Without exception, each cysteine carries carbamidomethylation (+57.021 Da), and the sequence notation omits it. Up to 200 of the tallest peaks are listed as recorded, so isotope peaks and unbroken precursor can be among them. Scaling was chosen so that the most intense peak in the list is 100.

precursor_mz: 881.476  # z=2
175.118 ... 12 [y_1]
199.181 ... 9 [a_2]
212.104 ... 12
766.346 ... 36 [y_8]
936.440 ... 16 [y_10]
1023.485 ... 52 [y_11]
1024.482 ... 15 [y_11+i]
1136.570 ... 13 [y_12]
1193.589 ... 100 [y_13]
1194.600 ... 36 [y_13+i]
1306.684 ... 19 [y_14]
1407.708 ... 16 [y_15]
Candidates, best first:
1. LLQTLGLSGLGSGGGFER, 0.90
Formula: C77H128N22O25 | Intensity explained: 96% | Bonds covered: 8 of 17 | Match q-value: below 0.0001 | Protein's organism: Chlamydomonas reinhardtii | Precursor neutral mass: 1760.937 Da | Order not fixed by the main ion series: L1-Q3, G9-L10, G11-E17

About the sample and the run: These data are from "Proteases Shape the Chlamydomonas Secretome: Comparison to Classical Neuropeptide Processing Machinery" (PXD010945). The sample analysed here came from Chlamydomonas reinhardtii. Conditions of this sample: material: soluble secretome of mating gametes; extract: SDS-PAGE gel slice, tryptic digest. Proteins were subjected to digestion with trypsin. MS used: Orbitrap Fusion.